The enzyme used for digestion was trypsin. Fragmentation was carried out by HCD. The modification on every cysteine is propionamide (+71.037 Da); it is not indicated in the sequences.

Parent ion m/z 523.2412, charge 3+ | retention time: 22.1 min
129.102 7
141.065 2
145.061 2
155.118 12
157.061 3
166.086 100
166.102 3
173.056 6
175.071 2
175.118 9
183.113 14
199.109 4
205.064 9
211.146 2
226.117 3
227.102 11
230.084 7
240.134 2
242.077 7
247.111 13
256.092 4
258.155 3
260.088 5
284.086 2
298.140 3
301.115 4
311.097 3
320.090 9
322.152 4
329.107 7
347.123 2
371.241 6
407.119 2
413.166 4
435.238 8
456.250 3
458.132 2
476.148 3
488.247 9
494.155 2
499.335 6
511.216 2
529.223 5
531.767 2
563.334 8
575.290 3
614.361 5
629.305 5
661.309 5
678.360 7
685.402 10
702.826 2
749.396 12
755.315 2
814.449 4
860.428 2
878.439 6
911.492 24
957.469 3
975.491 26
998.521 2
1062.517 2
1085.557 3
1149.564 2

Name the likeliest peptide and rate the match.
  VM[Oxidation]GDSSPEADKLM[Oxidation]R 0.99

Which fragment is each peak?
y1 at 175.118, b2-CH4SO at 183.113, b3-CH4SO at 240.134, internal GDS-H2O at 242.077, b2 at 247.111, y2-CH4SO at 258.155, internal GDS at 260.088, internal PEA at 298.140, internal M[Oxidation]GD at 320.090, y2 at 322.152, y3-CH4SO at 371.241, internal PEAD at 413.166, y3 at 435.238, y8-CH4SO 2+ at 456.250, y8 2+ at 488.247, y4-CH4SO at 499.335, b6-CH4SO at 529.223, y9 2+ at 531.767, y4 at 563.334, y10 2+ at 575.290, y5-CH4SO at 614.361, y12-CH4SO 2+ at 629.305, y12 2+ at 661.309, y5 at 678.360, y6-CH4SO at 685.402, y6 at 749.396, b8-CH4SO at 755.315, y7-H2O at 860.428, y7 at 878.439, y8-CH4SO at 911.492, y8-H2O at 957.469, y8 at 975.491, y9-CH4SO at 998.521, y9 at 1062.517, y10-CH4SO at 1085.557, y10 at 1149.564